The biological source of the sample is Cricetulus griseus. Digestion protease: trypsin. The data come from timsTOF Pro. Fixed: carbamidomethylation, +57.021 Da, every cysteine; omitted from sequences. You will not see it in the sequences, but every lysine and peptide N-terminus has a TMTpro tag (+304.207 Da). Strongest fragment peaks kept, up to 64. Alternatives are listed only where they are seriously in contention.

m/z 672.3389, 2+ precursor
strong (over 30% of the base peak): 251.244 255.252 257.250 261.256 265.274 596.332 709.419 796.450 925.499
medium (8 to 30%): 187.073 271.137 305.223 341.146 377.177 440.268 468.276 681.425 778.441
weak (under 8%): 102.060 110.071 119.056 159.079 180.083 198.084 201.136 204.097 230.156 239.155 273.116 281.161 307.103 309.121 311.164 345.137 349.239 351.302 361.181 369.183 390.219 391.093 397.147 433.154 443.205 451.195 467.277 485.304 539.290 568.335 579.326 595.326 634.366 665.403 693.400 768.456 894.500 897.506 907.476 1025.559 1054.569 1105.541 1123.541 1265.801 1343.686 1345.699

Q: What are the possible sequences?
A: YQLSEQSAN - 99%

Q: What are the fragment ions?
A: 187.073 (y2-NH3) | 204.097 (y2) | 273.116 (y3-H2O) | 345.137 (internal-SEQ) | 468.276 (b1) | 568.335 (a2) | 596.332 (b2) | 681.425 (a3) | 709.419 (b3) | 768.456 (a4) | 778.441 (b4-H2O) | 796.450 (b4) | 907.476 (b5-H2O) | 925.499 (b5)